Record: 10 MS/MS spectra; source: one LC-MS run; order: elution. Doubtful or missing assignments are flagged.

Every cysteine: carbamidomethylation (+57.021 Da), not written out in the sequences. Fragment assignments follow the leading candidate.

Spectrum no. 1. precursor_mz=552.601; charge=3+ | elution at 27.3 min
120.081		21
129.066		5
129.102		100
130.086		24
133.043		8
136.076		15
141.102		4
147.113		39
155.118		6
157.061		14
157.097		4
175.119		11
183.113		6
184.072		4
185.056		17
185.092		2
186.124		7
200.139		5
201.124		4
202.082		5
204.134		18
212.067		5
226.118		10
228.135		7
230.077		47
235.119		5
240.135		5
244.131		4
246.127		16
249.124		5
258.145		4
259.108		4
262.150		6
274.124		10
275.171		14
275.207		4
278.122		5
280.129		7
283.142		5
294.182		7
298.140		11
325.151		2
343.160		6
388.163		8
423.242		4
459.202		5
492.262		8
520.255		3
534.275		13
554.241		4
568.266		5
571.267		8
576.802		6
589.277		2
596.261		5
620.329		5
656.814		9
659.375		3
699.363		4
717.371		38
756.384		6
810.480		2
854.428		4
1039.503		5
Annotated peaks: 147.113 y1, 275.207 y2, 492.262 y4, 620.329 y5, 717.371 y6, 854.428 y7, 1039.503 y9, 520.255 y9^2, 576.802 y10^2, 656.814 y11^2, 230.077 b2, 343.160 b3, 129.102 y1-H2O, 130.086 y1-NH3, 212.067 b2-H2O, 325.151 b3-H2O, 202.082 a2, 283.142 internal PQG, 388.163 internal CLN, 459.202 internal CLNA, 571.267 internal PQGCK, 133.043 immonium C(cam)
Assignment: NN[Deamidated]ICLNAHPQGCKK via the M+1 peak, 45% or N[Deamidated]NICLNAHPQGCKK via the M+1 peak, 45%
Protein's organism: Treponema denticola

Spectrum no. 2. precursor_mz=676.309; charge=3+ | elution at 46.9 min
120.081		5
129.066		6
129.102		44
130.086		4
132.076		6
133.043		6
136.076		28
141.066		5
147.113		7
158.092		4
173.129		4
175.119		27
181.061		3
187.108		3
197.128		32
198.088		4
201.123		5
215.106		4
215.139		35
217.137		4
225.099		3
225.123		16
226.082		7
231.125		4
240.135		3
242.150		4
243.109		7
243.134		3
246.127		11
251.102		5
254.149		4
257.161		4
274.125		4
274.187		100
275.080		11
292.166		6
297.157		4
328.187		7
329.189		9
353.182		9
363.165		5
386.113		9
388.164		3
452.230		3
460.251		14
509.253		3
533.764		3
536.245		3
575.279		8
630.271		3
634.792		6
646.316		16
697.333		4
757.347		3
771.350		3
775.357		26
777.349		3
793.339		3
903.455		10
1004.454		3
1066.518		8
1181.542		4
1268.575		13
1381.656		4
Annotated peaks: 175.119 y1, 274.187 y2, 460.251 y4, 575.279 y5, 646.316 y6, 775.357 y7, 903.455 y8, 452.230 y8^2, 1066.518 y9, 533.764 y9^2, 1181.542 y10, 1268.575 y11, 634.792 y11^2, 1381.656 y12, 771.350 y13^2, 243.134 b2, 158.092 y1-NH3, 257.161 y2-NH3, 757.347 y7-H2O, 225.123 b2-H2O, 353.182 b3-H2O, 215.139 a2, 173.129 internal IS-CO, 201.123 internal IS, 242.150 internal LQ, 243.109 internal QN, 275.080 internal NC, 292.166 internal YK, 388.164 internal NCI, 133.043 immonium C(cam), 136.076 immonium Y
Assignment: ELQNCISDYKEADADVR via the M+1 peak, 80% or ELQN[Deamidated]CISDYKEADADVR, 20%
The extra dalton could be deamidation or an isotope peak.
Protein's organism: Treponema denticola

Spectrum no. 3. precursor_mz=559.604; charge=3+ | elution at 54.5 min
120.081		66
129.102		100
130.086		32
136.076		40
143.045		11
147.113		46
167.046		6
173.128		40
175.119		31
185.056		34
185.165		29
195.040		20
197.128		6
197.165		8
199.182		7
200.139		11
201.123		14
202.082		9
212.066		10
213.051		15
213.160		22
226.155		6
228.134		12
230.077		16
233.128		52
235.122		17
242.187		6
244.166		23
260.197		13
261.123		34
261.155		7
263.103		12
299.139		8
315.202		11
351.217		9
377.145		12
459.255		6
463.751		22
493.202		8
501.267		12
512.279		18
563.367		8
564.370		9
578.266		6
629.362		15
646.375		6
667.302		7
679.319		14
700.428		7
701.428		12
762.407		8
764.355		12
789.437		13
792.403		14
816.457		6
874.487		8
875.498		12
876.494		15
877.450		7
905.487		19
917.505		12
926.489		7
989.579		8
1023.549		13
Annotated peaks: 147.113 y1, 260.197 y2, 789.437 y7, 926.489 y8, 463.751 y8^2, 1023.549 y9, 512.279 y9^2, 230.077 b2, 129.102 y1-H2O, 130.086 y1-NH3, 242.187 y2-H2O, 212.066 b2-H2O, 213.051 b2-NH3, 202.082 a2, 299.139 a3, 493.202 internal PHEE, 136.076 immonium Y
Assignment: DNPYYPHEESLALK via the M+1 peak, 90%
Modifications: none
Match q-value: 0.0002
Protein's organism: Treponema denticola
Order not fixed by the main ion series: D1-N2, P3-Y5, E8-A12

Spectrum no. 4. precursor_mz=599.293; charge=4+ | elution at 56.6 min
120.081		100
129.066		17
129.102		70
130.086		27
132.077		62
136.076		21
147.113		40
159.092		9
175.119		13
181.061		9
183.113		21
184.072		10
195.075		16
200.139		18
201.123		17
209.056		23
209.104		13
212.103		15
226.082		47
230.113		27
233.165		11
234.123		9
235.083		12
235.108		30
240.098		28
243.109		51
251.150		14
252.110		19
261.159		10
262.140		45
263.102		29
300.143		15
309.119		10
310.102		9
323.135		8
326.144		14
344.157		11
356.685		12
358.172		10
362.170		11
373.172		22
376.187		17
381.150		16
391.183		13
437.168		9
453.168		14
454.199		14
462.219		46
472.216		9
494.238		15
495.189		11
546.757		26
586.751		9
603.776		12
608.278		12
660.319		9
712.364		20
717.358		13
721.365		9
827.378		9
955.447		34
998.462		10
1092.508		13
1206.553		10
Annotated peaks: 147.113 y1, 262.140 y2, 391.183 y3, 462.219 y4, 300.143 y5^2, 712.364 y6, 356.685 y6^2, 955.447 y9, 1092.508 y10, 546.757 y10^2, 1206.553 y11, 603.776 y11^2, 660.319 y12^2, 243.109 b2, 344.157 b3, 472.216 b4, 129.102 y1-H2O, 130.086 y1-NH3, 373.172 y3-H2O, 226.082 b2-NH3, 326.144 b3-H2O, 129.066 internal GA, 209.104 internal HA, 212.103 internal QT-H2O, 230.113 internal QT, 233.165 internal FL-CO, 235.108 internal DF-CO, 251.150 internal IH, 252.110 internal NH, 261.159 internal FL, 263.102 internal DF, 358.172 internal QTQ, 362.170 internal VDF, 376.187 internal DFL, 381.150 internal HGAD, 120.081 immonium F
Assignment: NQTQQVDFLINHGADIHAEDK via the M+1 peak, 99%
Modifications: none
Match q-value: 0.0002
Protein's organism: Treponema denticola
Order not fixed by the main ion series: N1-Q2, Q5-L9, G13-D15

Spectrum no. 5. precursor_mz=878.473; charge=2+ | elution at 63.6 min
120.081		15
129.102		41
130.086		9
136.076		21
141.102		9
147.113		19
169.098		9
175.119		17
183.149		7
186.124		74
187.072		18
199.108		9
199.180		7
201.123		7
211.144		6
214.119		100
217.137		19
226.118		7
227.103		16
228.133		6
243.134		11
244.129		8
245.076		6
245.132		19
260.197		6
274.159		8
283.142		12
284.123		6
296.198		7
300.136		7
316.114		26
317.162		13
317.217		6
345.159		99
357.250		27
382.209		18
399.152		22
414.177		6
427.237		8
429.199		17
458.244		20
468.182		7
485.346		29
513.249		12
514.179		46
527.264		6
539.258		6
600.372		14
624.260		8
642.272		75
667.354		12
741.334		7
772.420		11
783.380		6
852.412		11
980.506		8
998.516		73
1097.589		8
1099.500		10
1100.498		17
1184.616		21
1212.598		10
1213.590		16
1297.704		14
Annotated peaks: 147.113 y1, 260.197 y2, 357.250 y3, 485.346 y4, 600.372 y5, 772.420 y7, 998.516 y9, 1097.589 y10, 1184.616 y11, 1297.704 y12, 214.119 b2, 345.159 b3, 458.244 b4, 129.102 y1-H2O, 130.086 y1-NH3, 980.506 y9-H2O, 186.124 a2, 317.162 a3, 183.149 internal PL-CO, 187.072 internal EG, 199.108 internal PE-CO, 201.123 internal LS, 211.144 internal PL, 217.137 internal MI-CO, 227.103 internal PE, 244.129 internal DK, 245.132 internal MI, 284.123 internal PEG, 399.152 internal PEGD, 514.179 internal PEGDD, 642.272 internal PEGDDK
Assignment: NVMILSVPEGDDKPLK via the M+1 peak, 99%
Modifications: none
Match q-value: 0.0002
Protein's organism: Treponema denticola
Order not fixed by the main ion series: N1-V2, P8-E9, G10-D11

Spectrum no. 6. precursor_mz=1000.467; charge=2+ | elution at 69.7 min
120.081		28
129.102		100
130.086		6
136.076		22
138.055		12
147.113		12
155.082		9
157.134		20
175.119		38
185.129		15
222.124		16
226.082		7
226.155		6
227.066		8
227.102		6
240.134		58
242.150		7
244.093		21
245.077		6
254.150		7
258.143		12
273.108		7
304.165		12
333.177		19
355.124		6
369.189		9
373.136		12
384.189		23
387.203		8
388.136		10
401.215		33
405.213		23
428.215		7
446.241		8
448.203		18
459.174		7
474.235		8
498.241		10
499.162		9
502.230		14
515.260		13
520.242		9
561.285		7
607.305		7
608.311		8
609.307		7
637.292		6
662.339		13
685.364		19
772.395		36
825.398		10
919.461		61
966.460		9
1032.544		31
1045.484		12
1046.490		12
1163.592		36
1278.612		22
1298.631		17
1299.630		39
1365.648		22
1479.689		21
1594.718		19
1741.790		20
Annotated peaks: 175.119 y1, 304.165 y2, 401.215 y3, 515.260 y4, 685.364 y6, 772.395 y7, 919.461 y8, 1032.544 y9, 1163.592 y10, 1278.612 y11, 1365.648 y12, 1479.689 y13, 1594.718 y14, 1741.790 y15, 258.143 b2, 405.213 b3, 520.242 b4, 384.189 y3-NH3, 240.134 b2-H2O, 387.203 b3-H2O, 502.230 b4-H2O, 227.102 internal PE, 120.081 immonium F
Assignment: EKFDNSDMIFSGLNPER via the M+1 peak, 99%
Modifications: none
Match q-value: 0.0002
Protein's organism: Treponema denticola
Order not fixed by the main ion series: E1-K2, G12-L13

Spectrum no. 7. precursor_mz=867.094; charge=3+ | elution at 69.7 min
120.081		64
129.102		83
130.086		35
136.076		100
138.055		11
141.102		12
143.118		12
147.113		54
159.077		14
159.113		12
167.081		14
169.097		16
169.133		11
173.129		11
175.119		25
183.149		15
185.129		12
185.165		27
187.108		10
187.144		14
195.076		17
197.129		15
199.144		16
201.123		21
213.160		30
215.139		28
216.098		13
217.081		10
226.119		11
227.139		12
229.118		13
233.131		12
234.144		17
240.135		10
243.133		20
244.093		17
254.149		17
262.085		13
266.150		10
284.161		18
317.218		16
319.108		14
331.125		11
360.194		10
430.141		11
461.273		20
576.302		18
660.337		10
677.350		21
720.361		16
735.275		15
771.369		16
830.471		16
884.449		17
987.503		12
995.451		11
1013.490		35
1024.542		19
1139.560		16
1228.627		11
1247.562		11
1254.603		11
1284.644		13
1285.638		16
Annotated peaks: 147.113 y1, 317.218 y3, 159.113 y3^2, 1024.542 y10, 1139.560 y11, 1254.603 y12, 159.077 b2, 129.102 y1-H2O, 130.086 y1-NH3
Assignment: ASNEGNM[Oxidation]IVIEVADDGHGIDVEAVK via the M+1 peak, 70%

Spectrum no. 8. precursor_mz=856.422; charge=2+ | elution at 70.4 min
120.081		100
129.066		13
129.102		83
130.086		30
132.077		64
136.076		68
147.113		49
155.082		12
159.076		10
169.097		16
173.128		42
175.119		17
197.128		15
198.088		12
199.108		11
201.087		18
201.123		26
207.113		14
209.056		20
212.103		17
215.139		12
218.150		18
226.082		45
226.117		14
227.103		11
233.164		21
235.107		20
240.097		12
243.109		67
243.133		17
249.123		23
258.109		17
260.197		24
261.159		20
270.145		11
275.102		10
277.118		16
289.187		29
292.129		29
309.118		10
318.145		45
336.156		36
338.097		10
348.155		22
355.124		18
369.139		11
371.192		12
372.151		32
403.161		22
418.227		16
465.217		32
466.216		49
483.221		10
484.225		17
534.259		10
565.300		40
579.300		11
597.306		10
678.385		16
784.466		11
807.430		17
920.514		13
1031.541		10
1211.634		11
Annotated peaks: 147.113 y1, 218.150 y2, 289.187 y3, 418.227 y4, 565.300 y5, 678.385 y6, 807.430 y7, 920.514 y8, 1211.634 y10, 243.109 b2, 372.151 b3, 129.102 y1-H2O, 130.086 y1-NH3, 201.123 y2-NH3, 1031.541 y9-NH3, 597.306 y10-H2O^2, 226.082 b2-NH3, 355.124 b3-NH3, 348.155 internal FEA, 371.192 internal QLE, 534.259 internal YQLE, 120.081 immonium F, 136.076 immonium Y
Assignment: NQEQYQLEIFEAAK via the M+1 peak, 99%
Modifications: none
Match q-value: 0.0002
Protein's organism: Treponema denticola
Order not fixed by the main ion series: N1-Q2, Y5-Q6

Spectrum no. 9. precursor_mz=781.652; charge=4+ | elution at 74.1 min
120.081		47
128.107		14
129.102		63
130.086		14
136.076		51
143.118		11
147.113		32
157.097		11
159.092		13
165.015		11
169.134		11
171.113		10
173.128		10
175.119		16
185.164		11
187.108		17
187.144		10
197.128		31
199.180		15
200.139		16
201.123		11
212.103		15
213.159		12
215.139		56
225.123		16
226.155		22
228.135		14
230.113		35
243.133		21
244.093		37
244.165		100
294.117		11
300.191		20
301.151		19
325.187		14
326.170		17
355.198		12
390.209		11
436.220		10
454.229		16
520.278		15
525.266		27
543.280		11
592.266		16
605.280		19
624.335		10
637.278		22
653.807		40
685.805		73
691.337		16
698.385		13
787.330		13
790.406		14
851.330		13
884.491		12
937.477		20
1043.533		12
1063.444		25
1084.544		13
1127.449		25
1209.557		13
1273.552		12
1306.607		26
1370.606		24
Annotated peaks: 147.113 y1, 244.165 y2, 187.108 y3^2, 520.278 y4, 1273.552 y11, 637.278 y11^2, 1370.606 y12, 685.805 y12^2, 243.133 b2, 543.280 b5, 129.102 y1-H2O, 130.086 y1-NH3, 226.155 y2-H2O, 355.198 y3-H2O, 1209.557 y11-CH4SO, 605.280 y11-CH4SO^2, 1306.607 y12-CH4SO, 653.807 y12-CH4SO^2, 225.123 b2-H2O, 326.170 b3-H2O, 454.229 b4-H2O, 525.266 b5-H2O, 624.335 b6-H2O, 215.139 a2, 228.135 internal VAG, 244.093 internal AGD, 300.191 internal ISV, 301.151 internal TQA, 120.081 immonium F
Assignment: ELTQAVAGDKVNISVIIPPGM[Oxidation]EAHDFEPK via the M+2 peak, 75% or ELTQAVAGDKVN[Deamidated]ISVIIPPGM[Oxidation]EAHDFEPK via the M+1 peak, 10% or ELTQAVAGDKVNISVIIPP[Oxidation]GMEAHDFEPK via the M+2 peak, 5%
Protein's organism: Treponema denticola

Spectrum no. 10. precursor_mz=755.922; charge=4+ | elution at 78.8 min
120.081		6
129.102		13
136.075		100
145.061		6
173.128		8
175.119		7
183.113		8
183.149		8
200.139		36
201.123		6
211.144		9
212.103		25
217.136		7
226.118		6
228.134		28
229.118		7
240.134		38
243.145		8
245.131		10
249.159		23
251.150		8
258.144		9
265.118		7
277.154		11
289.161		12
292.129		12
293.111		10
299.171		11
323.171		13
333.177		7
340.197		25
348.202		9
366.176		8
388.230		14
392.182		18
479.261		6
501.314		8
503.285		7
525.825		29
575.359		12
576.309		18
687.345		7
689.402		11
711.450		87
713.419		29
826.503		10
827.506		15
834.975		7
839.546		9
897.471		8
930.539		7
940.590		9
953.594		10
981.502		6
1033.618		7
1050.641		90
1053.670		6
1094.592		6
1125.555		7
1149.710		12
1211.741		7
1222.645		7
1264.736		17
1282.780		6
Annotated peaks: 175.119 y1, 289.161 y3, 388.230 y4, 501.314 y5, 711.450 y7, 839.546 y8, 953.594 y9, 1050.641 y10, 525.825 y10^2, 1149.710 y11, 575.359 y11^2, 1264.736 y12, 834.975 y16^2, 145.061 b2, 258.144 b3, 1125.555 b10, 1033.618 y10-NH3, 240.134 b3-H2O, 173.128 internal SL-CO, 183.113 internal SL-H2O, 183.149 internal PL-CO, 201.123 internal SL, 211.144 internal PL, 212.103 internal PN, 229.118 internal LD, 243.145 internal NK, 249.159 internal LY-CO, 251.150 internal LH, 265.118 internal YE-CO, 277.154 internal LY, 292.129 internal GAY, 293.111 internal YE, 340.197 internal PNK, 348.202 internal PLH, 366.176 internal HLD, 392.182 internal YID, 479.261 internal LHLD, 576.309 internal PLHLD, 689.402 internal PLHLDI, 136.075 immonium Y
Assignment: GSLYEPLHLDILGAYIDVPNKPLIVGGR via the M+1 peak, 99%
Modifications: none
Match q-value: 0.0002
Protein's organism: Treponema denticola
Order not fixed by the main ion series: G1-S2, Y4-D10, G13-I16, P22-L23

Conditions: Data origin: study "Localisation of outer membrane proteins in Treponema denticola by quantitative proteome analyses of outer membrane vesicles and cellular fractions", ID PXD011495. The sample is from Treponema denticola ATCC 35405. Sample conditions: strain: ATCC 35405. Protein cleavage by trypsin. Acquisition was done on Q Exactive.